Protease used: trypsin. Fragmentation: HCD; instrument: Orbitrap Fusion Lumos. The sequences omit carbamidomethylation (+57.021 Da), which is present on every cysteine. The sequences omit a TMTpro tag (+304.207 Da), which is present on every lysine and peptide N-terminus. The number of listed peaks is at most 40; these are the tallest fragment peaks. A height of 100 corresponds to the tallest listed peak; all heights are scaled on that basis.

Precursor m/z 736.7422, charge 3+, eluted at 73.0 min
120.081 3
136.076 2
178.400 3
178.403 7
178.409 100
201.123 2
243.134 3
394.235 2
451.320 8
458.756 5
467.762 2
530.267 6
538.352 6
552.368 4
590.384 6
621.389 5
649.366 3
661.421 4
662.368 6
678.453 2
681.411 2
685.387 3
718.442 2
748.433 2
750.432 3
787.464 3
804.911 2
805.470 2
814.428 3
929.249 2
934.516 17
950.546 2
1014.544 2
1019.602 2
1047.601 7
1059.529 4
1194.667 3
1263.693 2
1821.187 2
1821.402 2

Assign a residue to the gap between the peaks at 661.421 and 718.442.
The spacing comes out at 57.021. That corresponds to glycine (G), residue mass 57.021.

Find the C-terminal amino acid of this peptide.
Lysine, symbol K.

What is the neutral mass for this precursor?
From (m/z − 1.00728) × 3 we get 2207.205 Da.

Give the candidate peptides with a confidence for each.
TAIAGSEIFSLEM(ox)SK [99%]

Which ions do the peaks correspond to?
ion	m/z
imm. F	120.081
y1	451.320
y2	538.352
b3	590.384
y3-CH4SO	621.389
b4	661.421
y3	685.387
b5	718.442
y4-CH4SO	750.432
b6-H2O	787.464
b6	805.470
y4	814.428
b7	934.516
y6-CH4SO	950.546
y6	1014.544
a8	1019.602
b8	1047.601
b9	1194.667
b10-H2O	1263.693

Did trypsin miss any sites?
Count: 0.

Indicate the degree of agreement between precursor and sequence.
m/z (calc) = 736.7408; error = +1.9 ppm.

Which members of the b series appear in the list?
b3, b4, b5, b6, b7, b8 and b9.

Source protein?
RuvB-like 2 (RUVBL2, Q9Y230), residues 101 to 115.